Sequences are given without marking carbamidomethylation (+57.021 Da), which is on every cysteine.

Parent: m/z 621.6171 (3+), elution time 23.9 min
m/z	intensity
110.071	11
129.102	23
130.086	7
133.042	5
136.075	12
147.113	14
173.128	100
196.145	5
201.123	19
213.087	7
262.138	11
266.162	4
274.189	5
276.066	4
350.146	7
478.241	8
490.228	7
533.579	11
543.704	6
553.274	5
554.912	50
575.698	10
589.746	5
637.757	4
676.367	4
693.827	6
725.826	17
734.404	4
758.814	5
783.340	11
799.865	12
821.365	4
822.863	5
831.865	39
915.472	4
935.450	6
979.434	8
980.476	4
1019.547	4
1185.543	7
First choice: SLPDHKWEM[Oxidation]CTSIDK (confidence 90%)
PTMs: oxidation on M9 | Chemical formula: C79H123N21O27S2 | From protein: Tissue alpha-L-fucosidase (FUCA1, P04066) | Residues: 287-301 | Order not shown by the fragments: S1-L2, H5-I13
Interpreted peaks:
110.071: imm H
129.102: y1-H2O
130.086: y1-NH3
133.042: imm C(cam)
147.113: y1
173.128: a2
201.123: b2
213.087: internal-PD
262.138: y2
266.162: internal-HK
350.146: internal-PDH
478.241: internal-PDHK
554.912: y13+++
693.827: y11-CH4SO++
725.826: y11++
783.340: y12++
799.865: y13-CH4SO++
822.863: y13-H2O++
831.865: y13++

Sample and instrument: The sample was sourced from Homo sapiens. How were the ions fragmented? By HCD.